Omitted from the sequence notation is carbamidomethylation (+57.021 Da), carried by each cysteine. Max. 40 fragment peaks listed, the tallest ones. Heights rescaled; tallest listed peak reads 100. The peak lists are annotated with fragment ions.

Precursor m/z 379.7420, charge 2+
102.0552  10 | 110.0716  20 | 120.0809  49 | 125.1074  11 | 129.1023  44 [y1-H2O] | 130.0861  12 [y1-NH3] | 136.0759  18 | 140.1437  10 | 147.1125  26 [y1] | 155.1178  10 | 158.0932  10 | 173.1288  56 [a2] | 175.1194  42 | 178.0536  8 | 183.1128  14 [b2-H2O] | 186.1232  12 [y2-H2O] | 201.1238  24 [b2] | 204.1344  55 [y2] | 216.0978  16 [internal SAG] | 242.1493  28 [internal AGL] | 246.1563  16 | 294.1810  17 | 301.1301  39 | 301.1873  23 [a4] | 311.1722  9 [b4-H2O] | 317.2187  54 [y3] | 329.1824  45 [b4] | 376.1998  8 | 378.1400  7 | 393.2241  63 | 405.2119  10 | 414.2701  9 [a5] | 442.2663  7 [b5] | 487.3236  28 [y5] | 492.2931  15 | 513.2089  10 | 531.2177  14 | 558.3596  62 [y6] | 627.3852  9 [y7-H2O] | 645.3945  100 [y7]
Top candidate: LSAGLIGK
Reliability: very high, 99%
Elemental formula: C34H63N9O10; Monoisotopic mass: 757.4698 Da; Observed mass: 757.469 Da; Order not shown by the fragments: none

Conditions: The proteins were cleaved with trypsin. Instrument: Q Exactive; fragmentation: HCD.